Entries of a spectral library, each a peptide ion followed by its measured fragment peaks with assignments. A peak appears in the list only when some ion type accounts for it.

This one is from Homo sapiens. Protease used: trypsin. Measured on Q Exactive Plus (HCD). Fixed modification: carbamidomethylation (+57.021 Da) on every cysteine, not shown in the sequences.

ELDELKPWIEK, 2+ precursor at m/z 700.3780
mz 129.102, abundance 63, label y1-H2O
mz 130.086, abundance 21, label y1-NH3
mz 147.113, abundance 58, label y1
mz 215.139, abundance 75, label a2
mz 225.124, abundance 28, label b2-H2O
mz 243.134, abundance 24, label b2
mz 245.076, abundance 25, label int. DE
mz 258.145, abundance 24, label y2-H2O
mz 276.155, abundance 25, label y2
mz 340.152, abundance 21, label b3-H2O
mz 389.239, abundance 23, label y3
mz 469.194, abundance 20, label b4-H2O
mz 487.200, abundance 34, label b4
mz 554.293, abundance 25, label b9-NH3 2+
mz 579.313, abundance 41, label y9 2+
mz 635.857, abundance 24, label y10 2+
mz 654.365, abundance 19, label y5-H2O
mz 672.370, abundance 100, label y5
mz 691.372, abundance 85, label precursor-H2O 2+
mz 691.872, abundance 97, label precursor-H2O 2+ isotope
mz 800.471, abundance 52, label y6
mz 913.550, abundance 38, label y7
mz 1157.621, abundance 46, label y9
Conf.: 0.99

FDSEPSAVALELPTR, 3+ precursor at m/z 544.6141
mz 120.081, abundance 40, label imm F
mz 157.133, abundance 19, label int. AL-CO
mz 171.113, abundance 7, label int. AV
mz 175.119, abundance 18, label y1
mz 185.129, abundance 10, label int. AL
mz 187.113, abundance 13, label y3 2+
mz 215.138, abundance 15, label int. LE-CO
mz 243.134, abundance 14, label int. LE
mz 256.130, abundance 14, label int. PSA
mz 263.103, abundance 15, label b2
mz 355.198, abundance 14, label int. PSAV
mz 356.193, abundance 16, label y3-NH3
mz 373.219, abundance 80, label y3
mz 426.236, abundance 8, label int. PSAVA
mz 486.303, abundance 78, label y4
mz 597.333, abundance 11, label y5-H2O
mz 615.346, abundance 100, label y5
mz 645.253, abundance 8, label b6-H2O
mz 716.287, abundance 16, label b7-H2O
mz 728.428, abundance 68, label y6
mz 734.297, abundance 43, label b7
mz 799.467, abundance 88, label y7
mz 815.358, abundance 8, label b8-H2O
mz 898.537, abundance 9, label y8
mz 904.398, abundance 16, label b9
Conf.: 0.99

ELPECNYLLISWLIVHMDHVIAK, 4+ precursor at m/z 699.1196
mz 129.103, abundance 19, label y1-H2O
mz 136.076, abundance 74, label imm Y
mz 147.112, abundance 15, label y1
mz 159.092, abundance 25, label imm W
mz 215.139, abundance 90, label a2
mz 218.150, abundance 23, label y2
mz 225.123, abundance 16, label b2-H2O
mz 243.134, abundance 22, label b2
mz 274.119, abundance 17, label int. SW
mz 331.234, abundance 14, label y3
mz 387.201, abundance 20, label int. ISW
mz 500.285, abundance 13, label int. LISW
mz 501.177, abundance 21, label int. PECN
mz 581.823, abundance 21, label y10 2+
mz 638.368, abundance 31, label y11 2+
mz 664.240, abundance 35, label int. PECNY
mz 731.405, abundance 39, label y12 2+
mz 743.309, abundance 22, label b6
mz 774.918, abundance 100, label y13 2+
mz 777.321, abundance 22, label int. PECNYL
mz 813.432, abundance 12, label y7
mz 831.467, abundance 55, label y14 2+
mz 888.005, abundance 62, label y15 2+
mz 906.363, abundance 27, label b7
mz 944.552, abundance 23, label y16 2+
mz 950.483, abundance 48, label y8
mz 1019.456, abundance 15, label b8
mz 1049.558, abundance 36, label y9
mz 1162.638, abundance 22, label y10
Conf.: 0.99

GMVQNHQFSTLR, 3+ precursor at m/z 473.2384
mz 110.072, abundance 16, label imm H
mz 161.074, abundance 88, label a2
mz 175.119, abundance 25, label y1
mz 189.069, abundance 49, label b2
mz 228.134, abundance 21, label int. VQ
mz 252.109, abundance 10, label int. NH
mz 380.169, abundance 8, label int. QNH
mz 389.250, abundance 8, label y3
mz 444.737, abundance 26, label y7 2+
mz 476.287, abundance 30, label y4
mz 493.247, abundance 16, label y8-NH3 2+
mz 501.759, abundance 35, label y8 2+
mz 556.783, abundance 53, label y9-H2O 2+
mz 557.278, abundance 100, label y9-NH3 2+
mz 565.788, abundance 25, label y9 2+
mz 606.809, abundance 25, label y10-NH3 2+
mz 615.322, abundance 100, label y10 2+
mz 623.351, abundance 53, label y5
mz 734.384, abundance 8, label y6-NH3
mz 751.409, abundance 52, label y6
mz 888.466, abundance 25, label y7
mz 1002.508, abundance 25, label y8
Conf.: 0.99